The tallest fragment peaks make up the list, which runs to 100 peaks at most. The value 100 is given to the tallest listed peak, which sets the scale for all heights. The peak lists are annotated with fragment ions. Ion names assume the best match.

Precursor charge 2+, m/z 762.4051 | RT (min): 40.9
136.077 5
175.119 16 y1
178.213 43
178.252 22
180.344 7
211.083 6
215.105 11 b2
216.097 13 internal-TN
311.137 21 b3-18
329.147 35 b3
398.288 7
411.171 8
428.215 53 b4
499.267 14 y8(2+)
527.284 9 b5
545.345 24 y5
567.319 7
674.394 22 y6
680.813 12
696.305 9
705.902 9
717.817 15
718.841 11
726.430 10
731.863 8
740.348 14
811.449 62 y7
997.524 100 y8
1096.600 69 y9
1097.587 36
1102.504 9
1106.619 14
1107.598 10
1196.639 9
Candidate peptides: {"[Acetyl]-ATNVVWHEGLVTR": "99%"}
Theoretical neutral mass: 1522.7892 Da | Error: +4.2 ppm | Share of listed intensity explained: 62% | Protein match: Uncharacterized protein (I4F81_012889, A0ACC3CKA9) | Neutral mass: 1522.796 Da

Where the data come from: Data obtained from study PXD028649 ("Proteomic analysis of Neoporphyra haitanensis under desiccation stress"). Origin (species): Pyropia haitanensis. Conditions of this sample: material: thalli; treatment: hydrated (control). The proteins underwent trypsin digestion. Fragment spectra were generated by HCD and measured on Orbitrap Fusion Lumos.